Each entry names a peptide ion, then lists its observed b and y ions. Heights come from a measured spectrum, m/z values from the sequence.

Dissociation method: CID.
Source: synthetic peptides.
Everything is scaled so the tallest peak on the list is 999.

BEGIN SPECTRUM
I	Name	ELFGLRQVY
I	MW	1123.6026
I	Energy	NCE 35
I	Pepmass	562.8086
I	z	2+
m/z,I,Annotation
472.272,999,b8^2
943.536,410,b8
441.745,330,y7^2
882.483,290,y7
735.415,270,y6
182.081,240,y1
844.468,110,b7
243.134,80,b2
422.737,80,b7^2
678.393,70,y5
716.409,60,b6
281.150,50,y2
390.202,50,b3
409.208,40,y3
498.287,40,y8^2
358.708,30,b6^2
339.700,20,y5^2
447.224,20,b4
END SPECTRUM

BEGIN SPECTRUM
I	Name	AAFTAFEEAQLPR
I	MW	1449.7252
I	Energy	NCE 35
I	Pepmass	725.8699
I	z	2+
m/z,I,Annotation
1179.568,999,b11
272.172,769,y2
989.505,749,y8
385.256,709,y3
1066.484,619,b10
842.437,410,y7
513.314,400,y4
584.352,350,y5
713.394,310,y6
938.425,310,b9
867.388,230,b8
462.235,210,b5
654.833,190,y11^2
1161.590,190,y10
1060.542,170,y9
609.303,160,b6
738.346,90,b7
581.299,70,y10^2
391.198,60,b4
495.256,30,y8^2
290.150,20,b3
1276.621,20,b12
690.351,10,y12^2
END SPECTRUM

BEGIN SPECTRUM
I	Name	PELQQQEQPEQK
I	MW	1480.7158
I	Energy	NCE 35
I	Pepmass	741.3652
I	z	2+
m/z,I,Annotation
501.267,999,y4
981.464,539,b8
1014.485,210,y8
724.362,190,b6
886.427,190,y7
853.405,180,b7
758.368,160,y6
1255.628,160,y10
629.325,140,y5
1142.544,130,y9
468.245,120,b4
1207.559,100,b10
340.187,90,b3
596.304,90,b5
628.318,90,y10^2
227.103,70,b2
275.171,70,y2
1335.618,60,b11
404.214,20,y3
692.839,20,y11^2
571.775,10,y9^2
1078.516,10,b9
1384.670,10,y11
END SPECTRUM

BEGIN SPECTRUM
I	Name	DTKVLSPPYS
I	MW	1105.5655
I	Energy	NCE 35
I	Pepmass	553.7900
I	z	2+
m/z,I,Annotation
463.219,999,y4
644.361,829,b6
501.269,310,b9^2
366.166,140,y3
419.737,70,b8^2
444.245,50,b4
762.403,50,y7
269.113,40,y2
838.467,40,b8
890.498,40,y8
1001.530,30,b9
345.177,20,b3
496.277,20,y9^2
557.329,20,b5
663.335,20,y6
741.414,20,b7
371.211,10,b7^2
END SPECTRUM

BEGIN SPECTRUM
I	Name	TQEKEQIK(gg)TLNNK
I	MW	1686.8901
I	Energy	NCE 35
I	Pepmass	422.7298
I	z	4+
m/z,I,Annotation
487.251,999,b4
375.199,649,y3
230.114,340,b2
589.330,330,y5
438.574,290,b10^3
488.283,290,y4
529.621,270,y12^3
367.196,200,b8^3
401.223,190,y9^3
429.222,130,b7^2
472.780,110,y7^2
359.156,90,b3
514.602,90,b12^3
443.921,80,y10^3
261.156,70,y2
358.208,70,y8^3
476.588,70,b11^3
372.680,60,b6^2
550.291,50,b8^2
601.330,50,y9^2
295.169,40,y5^2
416.238,40,y6^2
600.815,40,b9^2
244.129,30,b4^2
744.352,30,b6
857.436,30,b7
147.113,20,y1
308.650,20,b5^2
616.294,20,b5
657.357,20,b10^2
665.378,20,y10^2
831.468,20,y6
714.378,10,b11^2
END SPECTRUM

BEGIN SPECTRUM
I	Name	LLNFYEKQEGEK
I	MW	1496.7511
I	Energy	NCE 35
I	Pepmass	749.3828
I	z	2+
m/z,I,Annotation
636.299,999,y10^2
692.841,210,y11^2
1271.590,180,y10
590.278,100,y5
333.177,80,y3
462.219,80,y4
1165.589,80,b9
579.277,70,y9^2
908.488,70,b7
1351.653,60,b11
718.373,50,y6
227.175,40,b2
1036.546,40,b8
424.211,30,y7^2
276.155,10,y2
505.743,10,y8^2
1222.610,10,b10
END SPECTRUM